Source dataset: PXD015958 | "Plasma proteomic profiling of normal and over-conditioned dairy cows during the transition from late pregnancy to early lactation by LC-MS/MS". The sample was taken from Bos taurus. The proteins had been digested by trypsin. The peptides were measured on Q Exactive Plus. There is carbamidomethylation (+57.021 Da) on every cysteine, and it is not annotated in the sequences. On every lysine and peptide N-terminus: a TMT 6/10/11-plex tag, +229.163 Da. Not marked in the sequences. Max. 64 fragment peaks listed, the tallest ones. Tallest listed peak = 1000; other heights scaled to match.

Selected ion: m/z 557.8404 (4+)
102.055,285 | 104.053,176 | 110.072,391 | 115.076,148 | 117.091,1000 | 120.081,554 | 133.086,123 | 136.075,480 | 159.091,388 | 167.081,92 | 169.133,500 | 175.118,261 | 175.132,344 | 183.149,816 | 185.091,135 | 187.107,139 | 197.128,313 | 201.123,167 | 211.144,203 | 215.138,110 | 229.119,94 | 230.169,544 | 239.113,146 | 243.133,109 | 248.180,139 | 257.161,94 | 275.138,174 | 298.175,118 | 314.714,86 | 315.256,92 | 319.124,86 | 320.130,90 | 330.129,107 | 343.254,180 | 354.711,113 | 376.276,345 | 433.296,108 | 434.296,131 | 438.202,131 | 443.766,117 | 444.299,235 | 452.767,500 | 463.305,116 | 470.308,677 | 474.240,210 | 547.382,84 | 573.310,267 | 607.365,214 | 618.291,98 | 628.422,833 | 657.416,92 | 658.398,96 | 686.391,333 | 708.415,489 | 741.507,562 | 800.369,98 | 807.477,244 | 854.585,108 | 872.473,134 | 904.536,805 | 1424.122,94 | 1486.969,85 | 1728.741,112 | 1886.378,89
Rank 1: ITIALLEMPLPVTHPVVR
Confidence: near certain, 99%
Modifications: only the fixed ones
Elemental formula: C101[13C]4H179N24[15N]O25S
Precursor error: -0.2 ppm
Share of listed intensity explained: 43%
Bonds covered: 11 of 17
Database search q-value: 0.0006
Protein match: Alpha-2-macroglobulin (A2M, Q7SIH1)
Residues: 1142-1159
Organism: Bos taurus
Interpreted peaks:
immonium E 102.055
immonium M 104.053
immonium H 110.072
y1 175.118
whole tag 230.169
y2-NH3 257.161
int(PVT) 298.175
a1 315.256
b1 343.254
y6^2 354.711
y8-H2O^2 443.766
b2 444.299
y8^2 452.767
y4 470.308
y5 607.365
b4 628.422
y6 708.415
b5 741.507
y7 807.477
b6 854.585
y8 904.536